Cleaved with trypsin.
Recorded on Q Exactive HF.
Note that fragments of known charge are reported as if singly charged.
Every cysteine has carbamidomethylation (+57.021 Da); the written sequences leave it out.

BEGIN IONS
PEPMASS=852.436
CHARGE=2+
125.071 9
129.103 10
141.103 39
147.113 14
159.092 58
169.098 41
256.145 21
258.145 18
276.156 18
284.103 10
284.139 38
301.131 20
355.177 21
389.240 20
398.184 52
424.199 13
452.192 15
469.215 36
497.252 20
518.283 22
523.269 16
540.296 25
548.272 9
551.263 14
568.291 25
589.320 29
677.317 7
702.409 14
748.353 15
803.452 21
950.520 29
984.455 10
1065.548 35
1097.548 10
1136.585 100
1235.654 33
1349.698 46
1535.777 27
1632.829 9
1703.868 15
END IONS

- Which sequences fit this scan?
  APWNVADFTLAEIEK
How sure: 0.99

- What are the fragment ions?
  y10 (1136.585), Imm-W (159.092), internal-PWN (398.184), y12 (1349.698), b2 (169.098), a2 (141.103), internal-PW (284.139), y9 (1065.548), y11 (1235.654), y5 (589.320), y8 (950.520), y13 (1535.777), a5 (540.296), b5 (568.291), y4 (518.283), internal-PW-CO (256.145), y7 (803.452), b3 (355.177), internal-WN (301.131), internal-PWNV (497.252), y3 (389.240), y2 (276.156), y2-H2O (258.145), b4-NH3 (452.192), parent (1703.868), y1 (147.113), y6 (702.409), b5-NH3 (551.263), b9-H2O (984.455), b10-H2O (1097.548), y1-H2O (129.103), y14 (1632.829)

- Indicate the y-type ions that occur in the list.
  y1, y2, y3, y4, y5, y6, y7, y8, y9, y10, y11, y12, y13 and y14.

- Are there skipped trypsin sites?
  It has none.

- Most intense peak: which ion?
  The ion at m/z 1136.585 is y10, corresponding to the last 10 residues (ADFTLAEIEK), charge 1+.

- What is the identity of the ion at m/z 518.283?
  The peak at m/z 518.283 comes from y4, that is, the last 4 residues (EIEK), charge 1+.